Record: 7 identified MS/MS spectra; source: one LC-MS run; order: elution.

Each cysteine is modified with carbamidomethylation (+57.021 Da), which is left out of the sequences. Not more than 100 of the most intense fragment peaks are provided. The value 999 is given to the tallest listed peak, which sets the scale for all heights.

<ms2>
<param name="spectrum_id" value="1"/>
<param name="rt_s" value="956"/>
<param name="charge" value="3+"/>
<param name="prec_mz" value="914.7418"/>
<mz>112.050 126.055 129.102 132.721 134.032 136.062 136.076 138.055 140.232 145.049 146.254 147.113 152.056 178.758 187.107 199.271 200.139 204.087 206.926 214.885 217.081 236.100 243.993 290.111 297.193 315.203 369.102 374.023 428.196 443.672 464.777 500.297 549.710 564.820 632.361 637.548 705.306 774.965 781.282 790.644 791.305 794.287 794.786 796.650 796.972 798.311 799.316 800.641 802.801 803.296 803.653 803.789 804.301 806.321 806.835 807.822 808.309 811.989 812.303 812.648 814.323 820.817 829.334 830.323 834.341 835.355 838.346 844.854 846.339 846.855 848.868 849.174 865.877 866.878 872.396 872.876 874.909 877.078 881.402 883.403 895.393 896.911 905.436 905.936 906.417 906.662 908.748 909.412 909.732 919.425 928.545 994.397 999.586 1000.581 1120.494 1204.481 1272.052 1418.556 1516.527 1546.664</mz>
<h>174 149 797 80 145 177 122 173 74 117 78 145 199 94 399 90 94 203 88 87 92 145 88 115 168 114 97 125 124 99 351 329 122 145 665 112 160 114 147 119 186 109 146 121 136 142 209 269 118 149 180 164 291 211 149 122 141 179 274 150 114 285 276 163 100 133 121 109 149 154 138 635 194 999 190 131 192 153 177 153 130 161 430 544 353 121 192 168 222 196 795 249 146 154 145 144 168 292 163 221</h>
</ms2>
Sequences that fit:
- KAESSSDSSDSDSSEDEAPAKPVSTTK	strong, 90%
Elemental formula: C108H176N30O53 | Source protein: Nucleolar and coiled-body phosphoprotein 1 (Nolc1, E9Q5C9) | Order taken from the database: K1-A2, E3-S5, S6-D7, S8-D10, S11-D16, P19-K21, P22-T26
Peak annotations: 129.102 is y1-H2O; 928.545 is y9; 632.361 is y6; 464.777 is y9 2+; 500.297 is y10 2+; 994.397 is b10; 874.909 is y17 2+; 1272.052 is y25 2+; 705.306 is b7; 1000.581 is y10 M+1; 999.586 is y10; 147.113 is y1; 1120.494 is y22 2+; 564.820 is y11 2+; 200.139 is b2

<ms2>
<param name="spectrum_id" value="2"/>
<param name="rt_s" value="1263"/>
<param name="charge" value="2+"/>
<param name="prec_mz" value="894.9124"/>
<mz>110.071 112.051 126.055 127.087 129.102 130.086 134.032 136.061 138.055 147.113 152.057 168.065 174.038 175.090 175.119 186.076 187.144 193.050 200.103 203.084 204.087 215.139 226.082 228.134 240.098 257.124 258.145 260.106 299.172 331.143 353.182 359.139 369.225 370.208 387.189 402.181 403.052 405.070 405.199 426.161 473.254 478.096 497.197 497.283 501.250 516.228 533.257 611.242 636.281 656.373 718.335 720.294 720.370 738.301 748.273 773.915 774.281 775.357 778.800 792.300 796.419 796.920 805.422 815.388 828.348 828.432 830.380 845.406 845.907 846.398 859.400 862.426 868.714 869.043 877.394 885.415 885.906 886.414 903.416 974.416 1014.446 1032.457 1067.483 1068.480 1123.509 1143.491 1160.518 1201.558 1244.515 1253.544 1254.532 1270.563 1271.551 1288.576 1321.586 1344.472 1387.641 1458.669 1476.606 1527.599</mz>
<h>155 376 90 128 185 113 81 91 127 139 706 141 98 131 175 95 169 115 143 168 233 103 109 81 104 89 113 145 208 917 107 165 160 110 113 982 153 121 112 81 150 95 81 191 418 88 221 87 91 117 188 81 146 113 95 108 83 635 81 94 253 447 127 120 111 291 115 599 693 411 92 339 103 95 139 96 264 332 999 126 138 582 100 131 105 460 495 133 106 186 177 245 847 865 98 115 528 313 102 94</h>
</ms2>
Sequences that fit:
- AMQAVQQEGAGGQQEEK	very strong, 99%
Elemental formula: C71H117N23O29S | Source protein: Mitotic checkpoint serine/threonine-protein kinase BUB1 beta (Bub1b, Q9Z1S0) | Order taken from the database: G12-Q13
Peak annotations: 903.416 is y9; 402.181 is b4; 331.143 is b3; 1288.576 is y12; 1271.551 is y12-NH3; 775.357 is y7; 1032.457 is y10; 1387.641 is y13; 1160.518 is y11; 1143.491 is y11-NH3; 501.250 is b5; 846.398 is y8; 886.414 is b8; 1458.669 is y14; 885.906 is prec-H2O 2+; 1270.563 is y12-H2O; 533.257 is y4; 299.172 is internal QAV; 718.335 is y6; 129.102 is y1-H2O; 203.084 is b2; 473.254 is a5; 260.106 is internal MQ; 200.103 is internal QA; 147.113 is y1; 1014.446 is y10-H2O; 175.090 is a2; 258.145 is y2-H2O; 387.189 is y3-H2O; 130.086 is y1-NH3; 405.199 is y3; 859.400 is y16 2+; 636.281 is y12-NH3 2+; 257.124 is internal QQ; 516.228 is y4-NH3; 228.134 is internal VQ

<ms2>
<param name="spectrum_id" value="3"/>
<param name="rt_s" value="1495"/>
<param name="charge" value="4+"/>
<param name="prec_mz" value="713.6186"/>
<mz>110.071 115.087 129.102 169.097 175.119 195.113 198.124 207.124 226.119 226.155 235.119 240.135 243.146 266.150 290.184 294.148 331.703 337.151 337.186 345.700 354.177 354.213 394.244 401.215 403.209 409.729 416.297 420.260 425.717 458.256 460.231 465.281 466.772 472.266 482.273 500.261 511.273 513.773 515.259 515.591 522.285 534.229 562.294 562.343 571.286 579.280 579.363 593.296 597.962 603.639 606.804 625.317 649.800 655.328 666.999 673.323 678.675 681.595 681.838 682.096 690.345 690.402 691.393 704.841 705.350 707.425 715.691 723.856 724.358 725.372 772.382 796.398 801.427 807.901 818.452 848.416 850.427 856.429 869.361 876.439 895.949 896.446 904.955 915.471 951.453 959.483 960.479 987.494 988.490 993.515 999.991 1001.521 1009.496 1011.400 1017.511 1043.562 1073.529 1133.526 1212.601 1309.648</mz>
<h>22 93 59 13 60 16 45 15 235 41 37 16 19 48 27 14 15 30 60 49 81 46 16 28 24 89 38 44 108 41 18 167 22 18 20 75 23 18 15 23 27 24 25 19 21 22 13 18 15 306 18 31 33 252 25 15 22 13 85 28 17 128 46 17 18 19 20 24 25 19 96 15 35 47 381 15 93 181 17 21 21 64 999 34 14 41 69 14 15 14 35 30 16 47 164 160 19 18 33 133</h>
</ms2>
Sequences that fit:
- KPPAAPQQPQPPAPHPPQHPQNQAHR	very strong, 99%
Elemental formula: C126H191N43O34 | Source protein: Cytoskeleton-associated protein 4 (Ckap4, Q8BMK4) | Order taken from the database: P3-A4, P6-Q7, P17-Q18, P20-Q21, Q23-H25
Peak annotations: 904.955 is y16 2+; 818.452 is b8; 603.639 is y16 3+; 655.328 is y11 2+; 226.119 is internal PQ; 856.429 is y15 2+; 465.281 is b5; 1017.511 is y18 2+; 1043.562 is b10; 1309.648 is y11; 425.717 is y7 2+; 772.382 is y13 2+; 850.427 is y7; 409.729 is b8 2+; 354.177 is internal PQQ; 500.261 is internal PPAPH; 960.479 is y17-NH3 2+; 896.446 is y16-NH3 2+; 175.119 is y1; 337.186 is b7-NH3 2+; 345.700 is b7 2+; 266.150 is internal PPA; 807.901 is y14 2+; 198.124 is internal PQ-CO; 226.155 is b2; 458.256 is b9 2+; 235.119 is internal PH; 801.427 is b8-NH3; 1212.601 is y10; 625.317 is y5; 1001.521 is b19 2+; 401.215 is b8-NH3 2+; 522.285 is b10 2+; 724.358 is y12 2+ M+1; 562.294 is b11-NH3 2+; 403.209 is internal PAPH; 723.856 is y12 2+; 515.591 is y13 3+ M+1; 511.273 is y4; 110.071 is immonium H; 678.675 is y18 3+; 571.286 is y15 3+; 606.804 is y10 2+; 460.231 is internal HPPQ; 513.773 is b10-NH3 2+; 240.135 is internal PAA; 394.244 is b4; 195.113 is internal PP; 207.124 is internal PH-CO; 515.259 is y13 3+; 796.398 is y21 3+; 988.490 is y8 M+1; 987.494 is y8; 169.097 is internal PA; 681.595 is y25 4+

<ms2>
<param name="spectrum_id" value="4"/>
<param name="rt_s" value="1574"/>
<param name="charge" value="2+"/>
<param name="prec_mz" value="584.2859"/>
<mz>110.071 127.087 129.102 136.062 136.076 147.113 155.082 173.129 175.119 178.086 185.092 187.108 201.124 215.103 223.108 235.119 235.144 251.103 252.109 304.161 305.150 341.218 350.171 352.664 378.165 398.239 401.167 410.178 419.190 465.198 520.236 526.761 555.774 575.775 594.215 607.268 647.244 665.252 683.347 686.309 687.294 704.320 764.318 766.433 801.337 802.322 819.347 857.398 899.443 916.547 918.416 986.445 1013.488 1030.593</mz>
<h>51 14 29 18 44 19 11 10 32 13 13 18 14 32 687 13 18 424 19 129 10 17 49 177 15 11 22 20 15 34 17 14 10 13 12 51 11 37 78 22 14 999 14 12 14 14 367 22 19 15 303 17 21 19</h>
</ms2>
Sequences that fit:
- GPNGSDELGPPK	strong, 90%
Elemental formula: C49H78N14O19 | Source protein: ORC ubiquitin ligase 1 (Obi1, Q8K2Y0) | Order taken from the database: G4-L8
Peak annotations: 129.102 is y1-H2O; 1013.488 is y10; 899.443 is y9; 147.113 is y1; 341.218 is y3; 127.087 is a2; 575.775 is prec-NH3 2+; 398.239 is y4; 155.082 is b2; 555.774 is y11 2+
Probably mixed in: SYVDPSTDER (2+, m/z 584.76): 175.119 is y1; 251.103 is b2; 304.161 is y2; 350.171 is b3; 419.190 is y3; 465.198 is b4; 520.236 is y4; 607.268 is y5; 704.320 is y6; 819.347 is y7; 918.416 is y8

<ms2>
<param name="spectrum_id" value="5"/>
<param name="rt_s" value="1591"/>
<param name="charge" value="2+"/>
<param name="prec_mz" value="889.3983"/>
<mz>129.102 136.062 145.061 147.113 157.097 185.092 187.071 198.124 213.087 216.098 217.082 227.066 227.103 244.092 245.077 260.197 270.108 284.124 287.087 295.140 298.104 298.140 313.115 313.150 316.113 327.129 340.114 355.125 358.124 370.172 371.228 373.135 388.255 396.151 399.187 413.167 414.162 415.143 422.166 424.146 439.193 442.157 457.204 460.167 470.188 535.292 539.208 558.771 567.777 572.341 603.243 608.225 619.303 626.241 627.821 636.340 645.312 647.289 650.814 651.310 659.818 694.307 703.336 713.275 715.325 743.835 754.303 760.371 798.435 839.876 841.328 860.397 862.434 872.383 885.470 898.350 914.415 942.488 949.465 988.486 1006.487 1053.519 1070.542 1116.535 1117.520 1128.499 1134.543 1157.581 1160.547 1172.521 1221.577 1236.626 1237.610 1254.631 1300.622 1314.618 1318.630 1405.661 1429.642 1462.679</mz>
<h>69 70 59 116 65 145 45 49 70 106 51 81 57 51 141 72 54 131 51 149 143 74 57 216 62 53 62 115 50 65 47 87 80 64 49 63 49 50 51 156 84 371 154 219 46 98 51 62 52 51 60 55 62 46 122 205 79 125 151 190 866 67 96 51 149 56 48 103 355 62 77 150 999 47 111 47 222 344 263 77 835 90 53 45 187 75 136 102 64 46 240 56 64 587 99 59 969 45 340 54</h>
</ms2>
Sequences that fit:
- EDAGSPSQGSPETM[Oxidation]QLK	very strong, 99%
Elemental formula: C71H116N20O31S | Source protein: Y+L amino acid transporter 2 (Slc7a6, Q8BGK6) | Order taken from the database: E1-D2, P11-E12
Peak annotations: 862.434 is y7; 1318.630 is y12; 659.818 is y12 2+; 1006.487 is y9; 1254.631 is y12-CH4SO; 442.157 is b5-H2O; 798.435 is y7-CH4SO; 942.488 is y9-CH4SO; 949.465 is y8; 1221.577 is y11; 460.167 is b5; 313.150 is internal PSQ; 636.340 is y5; 651.310 is y12-NH3 2+; 1117.520 is y10-NH3; 457.204 is internal PSQGS; 650.814 is y12-H2O 2+; 295.140 is internal PSQ-H2O; 185.092 is internal SP; 298.104 is b3-H2O; 245.077 is b2; 1134.543 is y10; 627.821 is y12-CH4SO 2+; 147.113 is y1; 355.125 is b4-H2O; 885.470 is y8-CH4SO; 216.098 is internal SQ; 1157.581 is y11-CH4SO; 1300.622 is y12-H2O; 535.292 is y4; 703.336 is y13 2+; 373.135 is b4; 227.066 is b2-H2O; 388.255 is y3; 260.197 is y2; 129.102 is y1-H2O; 157.097 is internal SP-CO; 370.172 is internal PSQG; 316.113 is b3; 558.771 is y10-H2O 2+; 603.243 is internal PETM[Oxidation]Q; 145.061 is internal GS; 227.103 is internal PE; 1462.679 is y14; 1070.542 is y10-CH4SO; 567.777 is y10 2+; 572.341 is y5-CH4SO; 217.082 is a2; 244.092 is internal DAG; 539.208 is b6-H2O; 754.303 is b8-H2O; 371.228 is y3-NH3; 898.350 is b10-H2O; 626.241 is b7-H2O; 1116.535 is y10-H2O; 187.071 is internal DA; 1405.661 is y13

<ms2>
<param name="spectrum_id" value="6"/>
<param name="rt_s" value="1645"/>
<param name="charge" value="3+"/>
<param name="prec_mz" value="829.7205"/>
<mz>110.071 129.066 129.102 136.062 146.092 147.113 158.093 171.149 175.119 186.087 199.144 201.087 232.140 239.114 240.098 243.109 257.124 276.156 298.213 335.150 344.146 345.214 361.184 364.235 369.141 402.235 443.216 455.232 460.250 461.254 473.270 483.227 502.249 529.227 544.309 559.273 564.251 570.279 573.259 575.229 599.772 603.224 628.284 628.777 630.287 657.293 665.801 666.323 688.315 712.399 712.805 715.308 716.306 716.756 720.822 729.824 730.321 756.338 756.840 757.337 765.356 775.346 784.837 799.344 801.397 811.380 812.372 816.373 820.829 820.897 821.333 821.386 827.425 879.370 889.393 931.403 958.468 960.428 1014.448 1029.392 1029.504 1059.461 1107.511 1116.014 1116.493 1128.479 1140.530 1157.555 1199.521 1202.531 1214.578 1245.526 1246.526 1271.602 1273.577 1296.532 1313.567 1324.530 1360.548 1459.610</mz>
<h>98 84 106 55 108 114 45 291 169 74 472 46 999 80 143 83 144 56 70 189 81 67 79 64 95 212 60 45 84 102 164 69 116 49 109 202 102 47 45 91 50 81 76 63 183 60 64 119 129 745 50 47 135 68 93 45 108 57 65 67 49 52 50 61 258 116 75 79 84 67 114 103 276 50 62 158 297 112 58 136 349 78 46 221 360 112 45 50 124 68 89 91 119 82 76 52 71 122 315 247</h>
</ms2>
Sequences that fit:
- QQPPHGGGTGGGGGAGGQAMDPAAAGPTK	very strong, 98%
Elemental formula: C101H159N35O37S | Source protein: Forkhead box protein F1 (Foxf1, Q61080) | Order taken from the database: P3-G14, P22-A23, P27-T28
Peak annotations: 712.399 is y8; 1029.504 is y11; 958.468 is y10; 827.425 is y9; 1116.014 is y27 2+; 402.235 is y4; 473.270 is y5; 257.124 is b2; 240.098 is b2-NH3; 1199.521 is b15-NH3; 147.113 is y1; 1128.479 is b14-NH3; 544.309 is y6; 129.102 is y1-H2O; 564.251 is b14-H2O 2+; 110.071 is immonium H; 720.822 is b18-H2O 2+; 1214.578 is y13; 243.109 is internal GGQ; 1271.602 is y14; 239.114 is b2-H2O; 628.284 is b6-NH3; 1273.577 is b16; 186.087 is internal GGA; 1313.567 is b17-NH3; 757.337 is b19-NH3 2+ M+1; 345.214 is y3; 756.840 is b19-NH3 2+; 665.801 is b17 2+; 628.777 is b16-NH3 2+; 657.293 is b17-NH3 2+; 1014.448 is b12-NH3; 756.338 is b19-H2O 2+; 599.772 is b15-H2O 2+; 1157.555 is y12; 879.370 is b21-H2O 2+; 570.279 is b5-H2O; 1107.511 is y27-NH3 2+; 729.824 is b18 2+; 1140.530 is y12-NH3; 573.259 is b14 2+

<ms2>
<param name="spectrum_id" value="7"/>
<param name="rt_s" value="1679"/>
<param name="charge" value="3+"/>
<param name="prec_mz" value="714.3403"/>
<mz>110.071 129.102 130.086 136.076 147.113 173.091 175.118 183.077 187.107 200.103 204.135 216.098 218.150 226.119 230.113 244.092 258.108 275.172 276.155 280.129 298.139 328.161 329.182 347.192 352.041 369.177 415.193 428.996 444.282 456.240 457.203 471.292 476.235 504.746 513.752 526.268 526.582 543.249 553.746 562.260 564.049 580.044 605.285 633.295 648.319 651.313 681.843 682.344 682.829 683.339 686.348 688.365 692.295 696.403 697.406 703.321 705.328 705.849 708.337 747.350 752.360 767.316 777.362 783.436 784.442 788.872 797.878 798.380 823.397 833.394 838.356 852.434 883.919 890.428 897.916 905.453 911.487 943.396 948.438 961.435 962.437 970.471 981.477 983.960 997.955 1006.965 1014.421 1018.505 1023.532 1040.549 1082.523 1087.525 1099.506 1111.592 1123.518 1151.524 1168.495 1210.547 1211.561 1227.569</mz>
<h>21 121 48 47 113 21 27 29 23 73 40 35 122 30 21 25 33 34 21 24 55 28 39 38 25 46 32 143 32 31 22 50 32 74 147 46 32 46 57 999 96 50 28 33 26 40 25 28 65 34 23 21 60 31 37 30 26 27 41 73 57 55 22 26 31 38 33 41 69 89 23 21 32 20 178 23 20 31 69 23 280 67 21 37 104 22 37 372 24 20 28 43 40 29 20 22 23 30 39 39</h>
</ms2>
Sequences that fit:
- REEQPPRDDAAVETAEEAK	very strong, 99%
Elemental formula: C87H141N27O36 | Source protein: Biogenesis of lysosome-related organelles complex 1 subunit 2 (Bloc1s2, Q9CWG9) | Order taken from the database: R1-E3, P5-D8
Peak annotations: 562.260 is b9 2+; 1018.505 is y10; 962.437 is b17 2+; 897.916 is b16 2+; 218.150 is y2; 129.102 is y1-H2O; 147.113 is y1; 997.955 is b18 2+; 833.394 is b15 2+; 504.746 is b8 2+; 747.350 is b13 2+; 682.829 is b12 2+; 553.746 is b9-NH3 2+; 130.086 is y1-NH3; 543.249 is b4; 798.380 is b14 2+ M+1; 708.337 is prec-H2O 3+; 329.182 is y3-H2O; 347.192 is y3; 788.872 is b14-H2O 2+; 983.960 is y18-H2O 2+; 797.878 is b14 2+; 258.108 is internal EQ; 633.295 is b11 2+; 476.235 is y4; 415.193 is b3; 226.119 is internal QP; 648.319 is y6; 777.362 is y7; 230.113 is internal EQ-CO; 173.091 is internal TA; 1123.518 is b9

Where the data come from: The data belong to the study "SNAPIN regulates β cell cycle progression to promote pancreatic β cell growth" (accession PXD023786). Sample species: Mus musculus. The study asks how SNAPIN promotes pancreatic beta cell growth. Flag-tagged SNAPIN or an empty vector was expressed in mouse Min6 beta cells and immunoprecipitated with Flag beads in triplicate, and the bound proteins were identified by LC-MS/MS to find SNAPIN-interacting proteins. The sample: strain: Min6; material: pancreatic beta cell line cells; treatment: anti-Flag pull-down; extract: Flag immunoprecipitation eluate. The protein sample was treated with trypsin for digestion. The spectra come from Orbitrap Fusion Lumos, and fragmentation was by HCD.